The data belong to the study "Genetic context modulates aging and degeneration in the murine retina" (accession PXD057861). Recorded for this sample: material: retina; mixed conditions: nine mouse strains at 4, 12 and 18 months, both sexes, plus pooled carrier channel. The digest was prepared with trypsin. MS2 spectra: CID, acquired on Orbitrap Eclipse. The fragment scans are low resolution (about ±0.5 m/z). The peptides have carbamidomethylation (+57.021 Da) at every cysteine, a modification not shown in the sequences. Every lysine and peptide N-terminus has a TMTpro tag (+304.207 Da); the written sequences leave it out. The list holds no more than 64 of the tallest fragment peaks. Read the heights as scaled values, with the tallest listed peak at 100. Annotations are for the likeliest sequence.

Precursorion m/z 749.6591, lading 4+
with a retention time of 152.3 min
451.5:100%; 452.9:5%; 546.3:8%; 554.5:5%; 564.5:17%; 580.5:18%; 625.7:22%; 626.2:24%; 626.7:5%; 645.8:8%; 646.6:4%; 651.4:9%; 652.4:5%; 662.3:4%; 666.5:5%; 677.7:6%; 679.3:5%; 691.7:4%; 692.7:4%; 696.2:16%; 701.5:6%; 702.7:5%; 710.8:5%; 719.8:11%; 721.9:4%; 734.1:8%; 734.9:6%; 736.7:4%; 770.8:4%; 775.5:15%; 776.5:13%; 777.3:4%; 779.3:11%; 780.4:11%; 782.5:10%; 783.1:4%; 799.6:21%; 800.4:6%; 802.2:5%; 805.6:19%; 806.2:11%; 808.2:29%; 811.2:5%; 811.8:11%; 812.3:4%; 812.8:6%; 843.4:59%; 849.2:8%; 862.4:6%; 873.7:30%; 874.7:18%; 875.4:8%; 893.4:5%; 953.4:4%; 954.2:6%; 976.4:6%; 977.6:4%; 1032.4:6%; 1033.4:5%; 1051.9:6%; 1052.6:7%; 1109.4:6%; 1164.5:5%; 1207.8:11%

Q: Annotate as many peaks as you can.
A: {"451.5": "y1", "873.7": "y14^2+", "808.2": "y13^2+", "564.5": "y2", "775.5": "b4", "780.4": "y4", "1207.8": "b20-H2O^2+", "651.4": "y3", "862.4": "b5", "976.4": "b6", "977.6": "b6 13C", "662.3": "b3"}

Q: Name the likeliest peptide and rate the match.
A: ELDLSNNCMGGPGVLQLLESLK (confidence 99%)